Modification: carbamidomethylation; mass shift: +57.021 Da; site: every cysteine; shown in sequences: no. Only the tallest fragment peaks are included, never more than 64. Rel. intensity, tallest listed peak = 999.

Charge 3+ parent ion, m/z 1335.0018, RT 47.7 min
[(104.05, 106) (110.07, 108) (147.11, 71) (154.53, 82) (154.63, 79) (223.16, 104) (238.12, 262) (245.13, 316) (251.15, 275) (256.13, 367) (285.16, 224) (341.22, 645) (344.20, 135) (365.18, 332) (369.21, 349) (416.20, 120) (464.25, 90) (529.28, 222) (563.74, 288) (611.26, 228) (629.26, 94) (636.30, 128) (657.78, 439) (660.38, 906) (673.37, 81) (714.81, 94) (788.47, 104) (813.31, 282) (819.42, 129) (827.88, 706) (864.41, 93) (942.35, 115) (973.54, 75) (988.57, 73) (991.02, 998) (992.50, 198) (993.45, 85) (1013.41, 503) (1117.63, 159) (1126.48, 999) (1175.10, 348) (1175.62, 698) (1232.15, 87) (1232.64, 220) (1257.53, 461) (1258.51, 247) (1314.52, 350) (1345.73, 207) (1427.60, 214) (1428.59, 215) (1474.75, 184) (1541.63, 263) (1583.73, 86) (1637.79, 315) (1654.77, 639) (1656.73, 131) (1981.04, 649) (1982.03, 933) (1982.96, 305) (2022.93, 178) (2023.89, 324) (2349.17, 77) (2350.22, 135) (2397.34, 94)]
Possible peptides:
* HLDNMSDEAIMGLNLPTGIPFVYELDESLKPVVSMK | almost certain
Chemical formula: C178H284N42O56S3
Monoisotopic mass: 4001.9828 Da
Backbone bonds with an ion: 22 of 35
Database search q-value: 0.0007
Source protein: Phosphoglycerate mutase (PGAM2, A0ABQ8TTT6)
Position in protein: 197-232
Taxon: Periplaneta americana
Residues whose order the peaks leave open: H1-L2, D3-M5, S6-D7, N14-L15, P16-I19, P20-V22, S28-L29, P31-V32, S34-M35
Peak assignments: y1 at 147.11, y3 at 365.18, y4 at 464.25, y6 at 660.38, y7 at 788.47, y9 at 988.57, y10 at 1117.63, y11 at 1232.64, y12 at 1345.73, y12(2+) at 673.37, y13 at 1474.75, y14(2+) at 819.42, y17 at 1981.04, y17(2+) at 991.02, y21(2+) at 1175.10, b2 at 251.15, b5 at 611.26, b7 at 813.31, b8 at 942.35, b9 at 1013.41, b10 at 1126.48, b10(2+) at 563.74, b11 at 1257.53, b11(2+) at 629.26, b12 at 1314.52, b12(2+) at 657.78, b13 at 1427.60, b15 at 1654.77, b15(2+) at 827.88, b19 at 2022.93, a2 at 223.16, PTG-H2O internal at 238.12, PF internal at 245.13, PTG internal at 256.13, GLN internal at 285.16, LNL internal at 341.22, PFV internal at 344.20, LPTG internal at 369.21, MGLN internal at 416.20, PFVYE internal at 636.30, immonium M at 104.05, immonium H at 110.07, y21(2+) M+1 at 1175.62

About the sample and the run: Sample origin: Periplaneta americana. Sample conditions: material: brain tissue; treatment: commercial pesticide (Laxman Rekha). The proteins were cleaved with trypsin. Acquired on Q Exactive with HCD.